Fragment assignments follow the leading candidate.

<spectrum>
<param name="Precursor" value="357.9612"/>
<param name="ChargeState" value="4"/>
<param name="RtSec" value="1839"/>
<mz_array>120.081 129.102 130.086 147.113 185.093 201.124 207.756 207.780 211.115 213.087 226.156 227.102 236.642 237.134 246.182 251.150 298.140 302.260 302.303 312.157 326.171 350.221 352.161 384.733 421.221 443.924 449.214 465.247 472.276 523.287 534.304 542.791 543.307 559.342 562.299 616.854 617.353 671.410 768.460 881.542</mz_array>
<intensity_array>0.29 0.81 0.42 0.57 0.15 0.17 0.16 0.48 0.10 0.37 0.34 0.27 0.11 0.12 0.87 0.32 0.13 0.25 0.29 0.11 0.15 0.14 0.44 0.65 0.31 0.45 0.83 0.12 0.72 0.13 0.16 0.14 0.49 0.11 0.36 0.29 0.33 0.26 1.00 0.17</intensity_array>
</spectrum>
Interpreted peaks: 147.11 y1 +K | 246.18 y2 +V | 472.28 y4 +PE | 236.64 y4²⁺ | 543.31 y5 +A | 671.41 y6 +K | 768.46 y7 +P | 384.73 y7²⁺ | 881.54 y8 +L | 559.34 y10²⁺ +VH | 616.85 y11²⁺ +D | 443.92 y12³⁺ +P | 312.16 b3 +VPD | 129.10 y1-H2O | 130.09 y1-NH3 | 185.09 internal PD-CO | 213.09 internal PD | 226.16 internal PK | 227.10 internal PE | 237.13 internal VH | 251.15 internal HL | 298.14 internal APE | 326.17 internal PEV | 350.22 internal VHL | 352.16 internal DVH | 449.21 internal PDVH | 465.25 internal DVHL | 523.29 internal PKAPE | 562.30 internal PDVHL | 617.35 y11²⁺ 13C
Interpretation: VPDVHLPKAPEVK, probability 99%
Modifications: none; Monoisotopic mass: 1427.8136 Da; Precursor mass error: +1.4 ppm; Share of listed intensity explained: 83%; Backbone bonds with an ion: 10 of 12; From protein: Periaxin (PRX, Q9BXM0); Observed mass: 1427.816 Da

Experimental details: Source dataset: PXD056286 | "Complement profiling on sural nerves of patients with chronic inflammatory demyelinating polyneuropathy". Sample organism: Homo sapiens. Conditions of this sample: material: sural nerve. Protease: trypsin. Run on Q Exactive HF, fragmented with HCD.